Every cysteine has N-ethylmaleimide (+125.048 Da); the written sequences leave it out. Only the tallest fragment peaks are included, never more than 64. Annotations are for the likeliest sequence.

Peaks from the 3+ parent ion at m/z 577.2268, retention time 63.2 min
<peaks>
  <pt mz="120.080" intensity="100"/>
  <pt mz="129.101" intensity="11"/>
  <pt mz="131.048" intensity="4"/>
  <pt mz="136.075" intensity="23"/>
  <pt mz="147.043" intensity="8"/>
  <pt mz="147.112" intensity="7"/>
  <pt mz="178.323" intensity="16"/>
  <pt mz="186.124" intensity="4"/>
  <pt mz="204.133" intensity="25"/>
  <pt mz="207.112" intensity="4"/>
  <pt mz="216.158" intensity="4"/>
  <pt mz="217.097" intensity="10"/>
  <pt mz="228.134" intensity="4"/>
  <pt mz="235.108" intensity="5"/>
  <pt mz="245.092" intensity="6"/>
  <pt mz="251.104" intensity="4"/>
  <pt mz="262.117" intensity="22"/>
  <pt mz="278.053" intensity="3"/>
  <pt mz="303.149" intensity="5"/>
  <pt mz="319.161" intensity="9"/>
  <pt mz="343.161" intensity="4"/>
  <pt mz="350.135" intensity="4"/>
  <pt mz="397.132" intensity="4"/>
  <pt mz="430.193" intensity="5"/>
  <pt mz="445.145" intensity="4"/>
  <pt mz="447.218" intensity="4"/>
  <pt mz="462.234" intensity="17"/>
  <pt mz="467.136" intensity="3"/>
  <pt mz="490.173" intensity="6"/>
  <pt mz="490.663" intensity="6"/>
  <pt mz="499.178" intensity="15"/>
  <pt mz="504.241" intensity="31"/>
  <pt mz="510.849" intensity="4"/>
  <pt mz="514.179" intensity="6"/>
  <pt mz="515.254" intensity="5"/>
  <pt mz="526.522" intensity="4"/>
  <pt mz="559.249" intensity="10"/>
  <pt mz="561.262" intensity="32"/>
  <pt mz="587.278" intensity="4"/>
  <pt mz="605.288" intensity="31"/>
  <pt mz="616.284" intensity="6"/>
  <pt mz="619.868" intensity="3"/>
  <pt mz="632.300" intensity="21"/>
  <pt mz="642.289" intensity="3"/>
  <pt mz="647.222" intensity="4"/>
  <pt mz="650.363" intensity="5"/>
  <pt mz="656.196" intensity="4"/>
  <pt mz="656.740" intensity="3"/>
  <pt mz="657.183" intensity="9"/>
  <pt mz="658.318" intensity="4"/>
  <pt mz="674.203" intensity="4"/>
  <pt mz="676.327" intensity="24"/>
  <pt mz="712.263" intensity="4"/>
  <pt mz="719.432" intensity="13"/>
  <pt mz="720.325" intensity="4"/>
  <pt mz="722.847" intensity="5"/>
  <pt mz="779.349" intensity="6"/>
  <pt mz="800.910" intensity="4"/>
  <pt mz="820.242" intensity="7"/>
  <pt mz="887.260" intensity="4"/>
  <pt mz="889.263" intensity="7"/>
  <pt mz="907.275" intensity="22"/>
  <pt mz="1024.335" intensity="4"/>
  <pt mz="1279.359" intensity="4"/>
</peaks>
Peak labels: 147.112 y1 | 204.133 y2 | 319.161 y3 | 447.218 y4 | 504.241 y5 | 605.288 y6 | 303.149 y6++ | 676.327 y7 | 262.117 b2 | 657.183 b5 | 820.242 b6 | 907.275 b7 | 129.101 y1-H2O | 186.124 y2-H2O | 430.193 y4-NH3 | 587.278 y6-H2O | 658.318 y7-H2O | 245.092 b2-NH3 | 889.263 b7-H2O | 207.112 int. SF-CO | 217.097 int. SF-H2O | 228.134 int. NL | 235.108 int. SF | 251.104 int. YS | 120.080 F immonium | 136.075 Y immonium
Matches:
1) FNLNDYSFATGQDGK + an iron(III) ion in place of three protons (+52.911 Da) (site open) (prob. 90%)

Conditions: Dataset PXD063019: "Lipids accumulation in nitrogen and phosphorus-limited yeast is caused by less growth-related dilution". Species in the dataset: Yarrowia lipolytica and Rhodotorula toruloides. Recorded for this sample: strain: IFO0880; material: cells; method: label-free data-dependent acquisition, Orbitrap Fusion Lumos. Peptides were produced with trypsin as the protease. How were the ions fragmented? By HCD.